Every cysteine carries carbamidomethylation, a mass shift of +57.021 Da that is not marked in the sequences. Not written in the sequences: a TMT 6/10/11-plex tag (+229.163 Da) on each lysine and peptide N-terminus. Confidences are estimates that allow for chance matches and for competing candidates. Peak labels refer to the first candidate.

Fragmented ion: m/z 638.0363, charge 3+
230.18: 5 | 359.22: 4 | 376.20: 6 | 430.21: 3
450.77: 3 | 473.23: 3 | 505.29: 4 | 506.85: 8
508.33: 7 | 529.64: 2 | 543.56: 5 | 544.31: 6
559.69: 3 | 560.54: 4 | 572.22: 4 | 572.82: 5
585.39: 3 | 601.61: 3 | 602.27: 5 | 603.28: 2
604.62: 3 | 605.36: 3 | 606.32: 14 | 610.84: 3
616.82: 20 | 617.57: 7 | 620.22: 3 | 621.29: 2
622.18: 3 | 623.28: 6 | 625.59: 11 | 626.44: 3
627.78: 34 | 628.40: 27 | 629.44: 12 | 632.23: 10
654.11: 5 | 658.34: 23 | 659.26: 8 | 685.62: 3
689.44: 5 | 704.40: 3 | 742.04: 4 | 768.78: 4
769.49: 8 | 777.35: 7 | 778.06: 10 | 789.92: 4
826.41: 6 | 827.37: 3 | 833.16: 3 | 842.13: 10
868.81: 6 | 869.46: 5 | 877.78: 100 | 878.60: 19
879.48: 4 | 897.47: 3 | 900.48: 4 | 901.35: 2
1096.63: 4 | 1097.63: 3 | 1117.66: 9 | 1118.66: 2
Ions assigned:
* 376.20 = y1
* 505.29 = y2
* 606.32 = y3
* 769.49 = y4
* 826.41 = y5
* 897.47 = y6
* 627.78 = y7²⁺
* 742.04 = y9²⁺
* 430.21 = b2
* 658.34 = b4
* 508.33 = b5²⁺
* 704.40 = b9²⁺
* 632.23 = prec-H2O³⁺
* 659.26 = b4 isotope
* 827.37 = y5 isotope
Peptide matches: {"EAIDKAGYTEK": "99%"}
Mods: only the fixed ones
Share of listed intensity explained: 27%
Backbone bonds with an ion: 8 of 10
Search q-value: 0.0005
From protein: Gamma-enolase (Eno2, P07323)
Residues: 229-239
Precursor neutral mass: 1911.087 Da

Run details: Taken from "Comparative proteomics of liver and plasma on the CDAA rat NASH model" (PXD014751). Organism: Rattus norvegicus. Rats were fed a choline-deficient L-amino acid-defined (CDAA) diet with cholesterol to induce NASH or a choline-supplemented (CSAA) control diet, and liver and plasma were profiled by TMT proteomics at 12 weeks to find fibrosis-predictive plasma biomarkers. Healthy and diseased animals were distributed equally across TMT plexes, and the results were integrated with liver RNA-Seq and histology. The sample: strain: Han Wistar (RjHan:WI); time: 12 weeks on diet; diet: CDAA and CSAA animals mixed in one TMT plex. The proteins underwent trypsin digestion. Instrument = Orbitrap Fusion Lumos; fragmentation = CID. Fragment tolerance: 0.5 m/z.